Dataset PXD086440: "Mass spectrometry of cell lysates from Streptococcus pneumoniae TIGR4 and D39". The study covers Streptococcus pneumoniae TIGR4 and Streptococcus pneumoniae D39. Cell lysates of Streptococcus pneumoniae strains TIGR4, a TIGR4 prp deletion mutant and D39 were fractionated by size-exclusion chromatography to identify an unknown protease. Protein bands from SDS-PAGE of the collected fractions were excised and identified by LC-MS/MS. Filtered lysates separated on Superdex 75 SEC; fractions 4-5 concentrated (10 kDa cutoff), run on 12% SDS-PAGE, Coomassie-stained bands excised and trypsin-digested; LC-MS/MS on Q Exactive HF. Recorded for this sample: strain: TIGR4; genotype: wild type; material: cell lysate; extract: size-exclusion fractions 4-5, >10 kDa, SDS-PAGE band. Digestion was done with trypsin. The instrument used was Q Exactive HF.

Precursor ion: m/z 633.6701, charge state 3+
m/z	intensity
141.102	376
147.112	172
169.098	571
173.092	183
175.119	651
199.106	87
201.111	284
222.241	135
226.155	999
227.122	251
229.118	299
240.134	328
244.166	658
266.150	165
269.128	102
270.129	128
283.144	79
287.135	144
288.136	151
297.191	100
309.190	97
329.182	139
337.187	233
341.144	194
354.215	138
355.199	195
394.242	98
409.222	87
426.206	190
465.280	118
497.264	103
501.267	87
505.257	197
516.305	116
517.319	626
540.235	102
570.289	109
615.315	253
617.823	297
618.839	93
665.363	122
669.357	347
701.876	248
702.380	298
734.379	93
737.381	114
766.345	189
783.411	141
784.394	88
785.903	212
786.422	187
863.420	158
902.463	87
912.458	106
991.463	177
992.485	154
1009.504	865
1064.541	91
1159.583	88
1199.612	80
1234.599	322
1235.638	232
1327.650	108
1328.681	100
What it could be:
  AEKPAPAPKPENPAEQPK - 99%
Modifications: none
Calculated monoisotopic mass: 1897.9898 Da
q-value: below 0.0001
Protein's organism: Streptococcus pneumoniae
Residues the ladder does not order: A1-K3, P6-A7, P8-K9, P13-A14, E15-Q16
Peak labels:
141.102	376	?
147.112	172	y1
169.098	571	?
173.092	183	a2
175.119	651	?
199.106	87	?
201.111	284	?
222.241	135	?
226.155	999	y2-H2O
227.122	251	?
229.118	299	?
240.134	328	b5-H2O++
244.166	658	y2
266.150	165	PAP internal
269.128	102	?
270.129	128	?
283.144	79	?
287.135	144	?
288.136	151	?
297.191	100	KPA internal
309.190	97	?
329.182	139	b3
337.187	233	PAPA internal
341.144	194	PEN internal
354.215	138	y3-H2O
355.199	195	y3-NH3
394.242	98	KPAP internal
409.222	87	?
426.206	190	?
465.280	118	?
497.264	103	b5
501.267	87	y4
505.257	197	y9++
516.305	116	?
517.319	626	?
540.235	102	?
570.289	109	?
615.315	253	?
617.823	297	y11++
618.839	93	?
665.363	122	b7
669.357	347	y6
701.876	248	y13++
702.380	298	y13++ isotope
734.379	93	?
737.381	114	y14++
766.345	189	?
783.411	141	y7
784.394	88	?
785.903	212	y15++
786.422	187	?
863.420	158	?
902.463	87	?
912.458	106	y8
991.463	177	?
992.485	154	y9-NH3
1009.504	865	y9
1064.541	91	?
1159.583	88	?
1199.612	80	?
1234.599	322	?
1235.638	232	?
1327.650	108	?
1328.681	100	?